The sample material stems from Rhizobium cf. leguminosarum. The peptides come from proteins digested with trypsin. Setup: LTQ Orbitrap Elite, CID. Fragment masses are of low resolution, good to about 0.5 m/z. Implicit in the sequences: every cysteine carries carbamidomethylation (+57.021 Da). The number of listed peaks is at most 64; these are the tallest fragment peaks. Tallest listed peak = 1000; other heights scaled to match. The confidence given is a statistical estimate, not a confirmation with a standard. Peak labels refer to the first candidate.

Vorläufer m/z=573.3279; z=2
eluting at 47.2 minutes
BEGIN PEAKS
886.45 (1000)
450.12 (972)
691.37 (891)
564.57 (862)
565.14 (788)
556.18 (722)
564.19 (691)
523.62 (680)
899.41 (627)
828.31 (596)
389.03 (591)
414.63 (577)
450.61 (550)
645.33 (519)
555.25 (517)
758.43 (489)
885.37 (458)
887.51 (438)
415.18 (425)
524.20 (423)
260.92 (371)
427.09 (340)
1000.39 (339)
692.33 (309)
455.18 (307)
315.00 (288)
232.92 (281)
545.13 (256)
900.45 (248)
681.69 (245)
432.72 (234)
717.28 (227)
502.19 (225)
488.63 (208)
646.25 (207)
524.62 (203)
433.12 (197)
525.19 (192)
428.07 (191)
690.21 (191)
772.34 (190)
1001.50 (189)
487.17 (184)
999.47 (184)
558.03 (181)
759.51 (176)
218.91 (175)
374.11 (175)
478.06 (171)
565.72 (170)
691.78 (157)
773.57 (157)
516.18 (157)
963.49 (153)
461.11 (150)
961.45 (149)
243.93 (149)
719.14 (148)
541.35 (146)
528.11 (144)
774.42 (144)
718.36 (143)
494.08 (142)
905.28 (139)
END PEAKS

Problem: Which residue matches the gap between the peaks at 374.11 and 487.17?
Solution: Peak-to-peak difference 113.06; matches leucine or isoleucine (L/I), residue mass 113.08.

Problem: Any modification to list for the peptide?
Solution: No, there is none to report.

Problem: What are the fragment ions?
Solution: 450.12 [y8++] | 691.37 [y6] | 564.57 [parent-H2O++] | 523.62 [y9++] | 899.41 [y8] | 828.31 [y7] | 414.63 [y7++] | 885.37 [b8] | 260.92 [y2] | 455.18 [b4] | 900.45 [y8 isotope] | 772.34 [b7] | 487.17 [y4] | 999.47 [b9] | 374.11 [y3] | 494.08 [b5-H2O]

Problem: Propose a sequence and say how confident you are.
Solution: VFAHGFLLNK (confidence 99%)